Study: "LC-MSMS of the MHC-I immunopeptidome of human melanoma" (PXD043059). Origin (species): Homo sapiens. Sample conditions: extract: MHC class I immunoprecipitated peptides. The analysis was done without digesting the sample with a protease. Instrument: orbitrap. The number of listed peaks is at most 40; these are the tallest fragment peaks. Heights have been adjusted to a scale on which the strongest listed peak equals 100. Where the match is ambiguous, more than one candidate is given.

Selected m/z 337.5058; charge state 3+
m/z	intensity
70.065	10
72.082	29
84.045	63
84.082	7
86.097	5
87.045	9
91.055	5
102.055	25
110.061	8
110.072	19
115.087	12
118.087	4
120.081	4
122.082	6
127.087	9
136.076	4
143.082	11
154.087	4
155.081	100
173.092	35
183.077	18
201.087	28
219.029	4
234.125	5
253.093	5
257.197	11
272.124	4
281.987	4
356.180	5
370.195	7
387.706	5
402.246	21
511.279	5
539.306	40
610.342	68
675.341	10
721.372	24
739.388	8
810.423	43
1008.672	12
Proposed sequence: EAAEAHRQV
Probability correct: 99%
Precursor mass error: +1.4 ppm
Share of listed intensity explained: 66%
Cleavages seen: 6 of 8
Source protein: Methionine aminopeptidase 2 (METAP2, P50579)
Location: 171-179
Taxon: Homo sapiens
Neutral mass: 1009.496 Da
Ions assigned:
70.065	10	?
72.082	29	immonium V
84.045	63	immonium E-H2O
84.082	7	?
86.097	5	?
87.045	9	?
91.055	5	?
102.055	25	a1
110.061	8	?
110.072	19	immonium H
115.087	12	internal AA-CO
118.087	4	y1
120.081	4	?
122.082	6	?
127.087	9	?
136.076	4	?
143.082	11	internal AA
154.087	4	?
155.081	100	?
173.092	35	a2
183.077	18	b2-H2O
201.087	28	b2
219.029	4	?
234.125	5	?
253.093	5	?
257.197	11	?
272.124	4	b3
281.987	4	?
356.180	5	?
370.195	7	y6^2+
387.706	5	?
402.246	21	y3
511.279	5	?
539.306	40	y4
610.342	68	y5
675.341	10	?
721.372	24	y6-H2O
739.388	8	y6
810.423	43	y7
1008.672	12	?